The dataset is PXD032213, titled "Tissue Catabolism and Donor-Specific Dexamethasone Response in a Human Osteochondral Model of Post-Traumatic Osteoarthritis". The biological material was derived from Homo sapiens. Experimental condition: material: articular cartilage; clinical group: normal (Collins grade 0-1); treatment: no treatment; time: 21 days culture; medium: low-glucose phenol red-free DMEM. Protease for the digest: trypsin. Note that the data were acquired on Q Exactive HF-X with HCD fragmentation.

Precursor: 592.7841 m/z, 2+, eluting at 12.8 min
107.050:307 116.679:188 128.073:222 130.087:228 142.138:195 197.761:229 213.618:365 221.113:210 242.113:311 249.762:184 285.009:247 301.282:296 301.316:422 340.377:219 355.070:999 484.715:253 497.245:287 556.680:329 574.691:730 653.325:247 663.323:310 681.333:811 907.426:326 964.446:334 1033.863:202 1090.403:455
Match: RPGGEPSPEGTT (prob. 90%)
PTMs: none | Formula: C48H77N15O20 | Calculated monoisotopic mass: 1183.5469 Da | Precursor mass error: +5.7 ppm | Protein match: Fibronectin (FN1, P02751) | Position in protein: 2426-2437 | Observed mass: 1183.554 Da | Termini: one end was not made by the enzyme
Fragment annotation: 681.333 = b7, 964.446 = b10, 907.426 = b9, 663.323 = b7-H2O, 497.245 = b5, 221.113 = y2